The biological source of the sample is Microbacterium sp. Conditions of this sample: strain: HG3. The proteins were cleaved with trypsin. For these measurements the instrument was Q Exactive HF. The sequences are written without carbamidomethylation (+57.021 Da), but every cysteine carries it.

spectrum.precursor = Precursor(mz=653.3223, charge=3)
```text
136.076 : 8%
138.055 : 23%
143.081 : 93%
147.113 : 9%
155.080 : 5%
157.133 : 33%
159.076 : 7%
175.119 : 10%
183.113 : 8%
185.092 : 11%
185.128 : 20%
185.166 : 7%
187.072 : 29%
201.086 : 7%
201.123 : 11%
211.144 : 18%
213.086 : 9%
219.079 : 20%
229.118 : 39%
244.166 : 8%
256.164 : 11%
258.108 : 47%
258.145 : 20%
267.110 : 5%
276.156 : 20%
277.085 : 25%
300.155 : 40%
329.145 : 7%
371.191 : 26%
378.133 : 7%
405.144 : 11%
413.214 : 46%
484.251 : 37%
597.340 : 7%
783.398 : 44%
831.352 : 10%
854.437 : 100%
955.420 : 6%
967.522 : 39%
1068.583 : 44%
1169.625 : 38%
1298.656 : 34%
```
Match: AALDAAM[Oxidation]ETTLAEGLAHEK (firm, 99%)
Calculated monoisotopic mass: 1956.9463 Da | Error: -0.6 ppm | Explained intensity: 87% | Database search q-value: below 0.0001 | Neutral mass: 1956.945 Da
Peak identities: 854.437 y8, 143.081 b2, 258.108 int DAA, 413.214 y3, 783.398 y7, 1068.583 y10, 300.155 int ALD, 967.522 y9, 229.118 int LD, 1169.625 y11, 484.251 y4, 1298.656 y12, 157.133 int AL-CO, 187.072 int DA, 371.191 b4, 277.085 int M[Oxidation]E, 276.156 y2, 219.079 int AM[Oxidation], 185.128 int AL, 258.145 y2-H2O, 256.164 b3, 201.123 int LD-CO, 405.144 int DAAM[Oxidation], 147.113 y1, 201.086 int AE, 159.076 int DA-CO, 597.340 y5, 378.133 int M[Oxidation]ET, 267.110 int HE